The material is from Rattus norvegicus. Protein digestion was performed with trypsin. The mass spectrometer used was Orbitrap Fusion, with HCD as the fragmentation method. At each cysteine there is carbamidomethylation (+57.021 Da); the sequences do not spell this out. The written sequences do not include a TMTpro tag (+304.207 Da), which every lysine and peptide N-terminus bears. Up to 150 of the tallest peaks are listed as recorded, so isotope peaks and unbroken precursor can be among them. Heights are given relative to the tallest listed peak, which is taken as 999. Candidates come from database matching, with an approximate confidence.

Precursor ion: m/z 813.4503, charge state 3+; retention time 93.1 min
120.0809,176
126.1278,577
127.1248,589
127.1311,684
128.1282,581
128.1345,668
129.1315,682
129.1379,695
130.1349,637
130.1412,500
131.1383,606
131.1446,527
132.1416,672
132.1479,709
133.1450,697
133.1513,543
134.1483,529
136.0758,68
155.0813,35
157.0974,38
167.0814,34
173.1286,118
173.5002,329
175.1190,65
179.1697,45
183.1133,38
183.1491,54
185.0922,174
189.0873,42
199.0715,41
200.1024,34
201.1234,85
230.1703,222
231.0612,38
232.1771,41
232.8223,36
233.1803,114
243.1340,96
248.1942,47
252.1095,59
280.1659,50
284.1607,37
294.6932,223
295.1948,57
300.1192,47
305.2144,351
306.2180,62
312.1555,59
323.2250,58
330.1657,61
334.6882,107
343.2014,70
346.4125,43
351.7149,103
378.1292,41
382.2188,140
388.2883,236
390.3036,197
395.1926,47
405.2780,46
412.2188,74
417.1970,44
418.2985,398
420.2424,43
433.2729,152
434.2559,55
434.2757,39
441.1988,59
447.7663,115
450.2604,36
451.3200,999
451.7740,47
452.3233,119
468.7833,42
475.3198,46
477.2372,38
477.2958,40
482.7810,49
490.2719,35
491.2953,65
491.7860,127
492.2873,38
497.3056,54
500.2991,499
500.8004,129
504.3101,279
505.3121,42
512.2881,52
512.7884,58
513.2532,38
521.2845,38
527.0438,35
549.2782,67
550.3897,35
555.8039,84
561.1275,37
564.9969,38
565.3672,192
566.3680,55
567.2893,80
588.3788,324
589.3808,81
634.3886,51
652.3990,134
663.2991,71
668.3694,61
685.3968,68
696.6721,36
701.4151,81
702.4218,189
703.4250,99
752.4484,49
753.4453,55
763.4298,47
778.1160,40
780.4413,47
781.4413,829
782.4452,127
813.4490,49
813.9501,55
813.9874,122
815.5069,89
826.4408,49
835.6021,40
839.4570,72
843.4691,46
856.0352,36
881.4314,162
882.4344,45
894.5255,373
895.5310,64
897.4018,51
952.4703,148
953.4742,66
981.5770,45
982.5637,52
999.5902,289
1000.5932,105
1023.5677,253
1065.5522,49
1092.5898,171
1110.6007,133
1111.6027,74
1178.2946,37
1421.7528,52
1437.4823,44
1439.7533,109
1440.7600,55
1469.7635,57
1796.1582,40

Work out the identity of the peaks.
imm(F): 120.0809
reporter ion: 126.1278
reporter ion: 127.1248
reporter ion: 127.1311
reporter ion: 128.1282
reporter ion: 128.1345
reporter ion: 129.1315
reporter ion: 129.1379
reporter ion: 130.1349
reporter ion: 130.1412
reporter ion: 131.1383
reporter ion: 131.1446
reporter ion: 132.1416
reporter ion: 132.1479
reporter ion: 133.1450
reporter ion: 133.1513
reporter ion: 134.1483
int PS-CO: 157.0974
int PS-H2O: 167.0814
int SL-CO: 173.1286
int SL-H2O: 183.1133
int PS: 185.0922
int SL: 201.1234
int EL: 243.1340
int NH: 252.1095
y2 2+: 294.6932
y2 2+ iso1: 295.1948
int DPS: 300.1192
intact tag: 305.2144
intact tag iso1: 306.2180
int SEL-H2O: 312.1555
int SEL: 330.1657
y3-NH3 2+: 343.2014
y3 2+: 351.7149
a1: 390.3036
int PSLN: 412.2188
int SLTD: 417.1970
b1: 418.2985
y1: 451.3200
y5 2+: 451.7740
y1 iso1: 452.3233
int FSEL: 477.2372
y6-H2O 2+: 491.2953
y6-NH3 2+: 491.7860
y6-NH3 2+ iso1: 492.2873
y6 2+: 500.2991
y6 2+ iso1: 500.8004
int PSLNH: 549.2782
b2: 565.3672
b2 iso1: 566.3680
y2: 588.3788
y2 iso1: 589.3808
b3-H2O: 634.3886
b3: 652.3990
y3-NH3: 685.3968
y3: 702.4218
y3 iso1: 703.4250
a4: 753.4453
b4-H2O: 763.4298
b4: 781.4413
b4 iso1: 782.4452
parent 3+: 813.4490
y4: 815.5069
b5: 894.5255
b5 iso1: 895.5310
y6-H2O: 981.5770
y6-NH3: 982.5637
y6: 999.5902
y6 iso1: 1000.5932
b6: 1023.5677
b7-H2O: 1092.5898
b7: 1110.6007
b7 iso1: 1111.6027
b10-H2O: 1421.7528
b10: 1439.7533
b10 iso1: 1440.7600

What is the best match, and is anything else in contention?
LFSELESLTDPSLNHK
Estimated probability: 99%

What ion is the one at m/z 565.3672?
m/z 565.3672 = b2; the first 2 residues (LF), charge 1+.

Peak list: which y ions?
y1, y2, y3, y4, y5 and y6.